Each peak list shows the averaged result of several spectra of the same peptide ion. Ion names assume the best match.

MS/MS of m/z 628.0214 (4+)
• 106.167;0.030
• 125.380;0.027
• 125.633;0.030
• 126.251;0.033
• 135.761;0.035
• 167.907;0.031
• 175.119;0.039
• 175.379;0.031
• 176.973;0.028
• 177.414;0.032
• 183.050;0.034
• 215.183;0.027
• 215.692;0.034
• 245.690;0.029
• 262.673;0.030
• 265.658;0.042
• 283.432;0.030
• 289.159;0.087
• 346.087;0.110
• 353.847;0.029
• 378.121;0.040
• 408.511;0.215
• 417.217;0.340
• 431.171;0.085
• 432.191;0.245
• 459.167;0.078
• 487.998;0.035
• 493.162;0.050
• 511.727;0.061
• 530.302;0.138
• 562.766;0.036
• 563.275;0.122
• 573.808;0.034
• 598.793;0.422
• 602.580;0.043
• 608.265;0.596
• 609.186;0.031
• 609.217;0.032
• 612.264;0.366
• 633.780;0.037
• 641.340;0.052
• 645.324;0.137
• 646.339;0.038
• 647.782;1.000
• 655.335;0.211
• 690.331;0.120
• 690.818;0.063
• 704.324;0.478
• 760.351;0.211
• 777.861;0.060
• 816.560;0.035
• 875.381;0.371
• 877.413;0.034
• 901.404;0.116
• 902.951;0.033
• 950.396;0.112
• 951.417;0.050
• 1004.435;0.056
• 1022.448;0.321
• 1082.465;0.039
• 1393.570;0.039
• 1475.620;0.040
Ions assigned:
- 175.12: y1
- 289.16: y2
- 417.22: y3
- 530.30: y4
- 265.66: y4++
- 645.32: y5
- 760.35: y6
- 875.38: y7
- 1022.45: y8
- 511.73: y8++
- 1004.44: y8-H2O
- 346.09: internal DDD
- 378.12: internal FDD
- 459.17: internal DDDI
Likeliest peptide: [iTRAQ4plex]-S[Phospho]HS[Phospho]K[iTRAQ4plex]GDQDAIFDDDIQNR
Assignment confidence: 0.90
Modifications: an iTRAQ 4-plex tag on the N-terminus, phosphorylation on S1, phosphorylation on S3 and an iTRAQ 4-plex tag on K4
Calculated mass: 2508.0563 Da
Share of listed intensity explained: 27%
Cleavages seen: 8 of 17

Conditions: The analysed material came from Plasmodium falciparum. Frag. method: HCD.